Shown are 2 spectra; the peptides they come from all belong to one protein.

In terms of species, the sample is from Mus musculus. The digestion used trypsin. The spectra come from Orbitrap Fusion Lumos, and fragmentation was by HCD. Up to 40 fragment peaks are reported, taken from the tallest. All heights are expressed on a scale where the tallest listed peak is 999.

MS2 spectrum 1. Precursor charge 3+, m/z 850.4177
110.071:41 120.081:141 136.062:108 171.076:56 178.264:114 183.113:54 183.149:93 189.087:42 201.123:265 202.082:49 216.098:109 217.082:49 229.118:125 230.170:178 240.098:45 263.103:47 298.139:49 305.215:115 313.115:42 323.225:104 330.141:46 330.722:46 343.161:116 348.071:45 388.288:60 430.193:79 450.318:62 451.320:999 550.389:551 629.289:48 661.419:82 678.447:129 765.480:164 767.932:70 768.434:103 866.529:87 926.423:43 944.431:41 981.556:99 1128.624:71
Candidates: {"DLNSQADSLMTSSAFDTSQVK(tmtpro)": "very strong"}
Assigned peaks: y1 (451.320), y2 (550.389), y3 (678.447), y4 (765.480), y5 (866.529), y6 (981.556), y7 (1128.624), b2 (229.118), b3 (343.161), b4 (430.193), b6 (629.289), b9 (944.431), y3-NH3 (661.419), b9-H2O (926.423), a2 (201.123), internal TS-H2O (171.076), internal TS (189.087), internal NS (202.082), internal SQ (216.098), internal DT (217.082), internal FD (263.103), internal NSQ (330.141), Imm-F (120.081), cleaved tag (305.215)

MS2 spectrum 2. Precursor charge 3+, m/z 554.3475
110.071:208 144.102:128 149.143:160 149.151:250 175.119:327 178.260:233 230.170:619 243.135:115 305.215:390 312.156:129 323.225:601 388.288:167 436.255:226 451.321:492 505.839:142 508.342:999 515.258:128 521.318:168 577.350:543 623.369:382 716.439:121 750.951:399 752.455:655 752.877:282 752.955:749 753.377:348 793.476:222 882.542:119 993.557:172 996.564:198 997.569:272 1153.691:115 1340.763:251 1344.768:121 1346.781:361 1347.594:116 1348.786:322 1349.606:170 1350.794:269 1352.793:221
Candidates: {"(tmtpro)-MK(tmtpro)GLN(deam)GK(tmtpro)": "very strong"}
Assigned peaks: y1 (451.321), y2 (508.342), y3 (623.369), y5 (793.476), b1 (436.255), b5 (1153.691), b5(2+) (577.350), cleaved tag (305.215)

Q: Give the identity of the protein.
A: Spectrin alpha chain, non-erythrocytic 1 (Sptan1, P16546).